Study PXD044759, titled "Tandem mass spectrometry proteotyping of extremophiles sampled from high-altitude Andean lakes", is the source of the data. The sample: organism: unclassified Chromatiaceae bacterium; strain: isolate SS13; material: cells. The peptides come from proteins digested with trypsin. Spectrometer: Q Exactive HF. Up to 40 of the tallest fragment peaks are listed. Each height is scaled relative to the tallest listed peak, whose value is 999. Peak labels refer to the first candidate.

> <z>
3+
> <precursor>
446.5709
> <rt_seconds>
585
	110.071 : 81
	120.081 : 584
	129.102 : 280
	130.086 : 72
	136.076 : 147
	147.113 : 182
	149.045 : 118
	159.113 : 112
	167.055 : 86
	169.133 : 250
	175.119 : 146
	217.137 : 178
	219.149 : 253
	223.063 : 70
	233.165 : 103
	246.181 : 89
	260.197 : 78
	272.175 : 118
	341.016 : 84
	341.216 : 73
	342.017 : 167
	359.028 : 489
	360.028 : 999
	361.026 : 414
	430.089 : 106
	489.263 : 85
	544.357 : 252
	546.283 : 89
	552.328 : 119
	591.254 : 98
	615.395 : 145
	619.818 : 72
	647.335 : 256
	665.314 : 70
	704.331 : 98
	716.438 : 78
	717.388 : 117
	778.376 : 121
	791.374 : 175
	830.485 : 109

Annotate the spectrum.
175.119,y1
544.357,y5
615.395,y6
716.438,y7
830.485,y8
489.263,y9++
546.283,y10++
619.818,y11++
219.149,a2
120.081,immonium F

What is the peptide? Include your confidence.
- VFNM(ox)NTAGALKR: high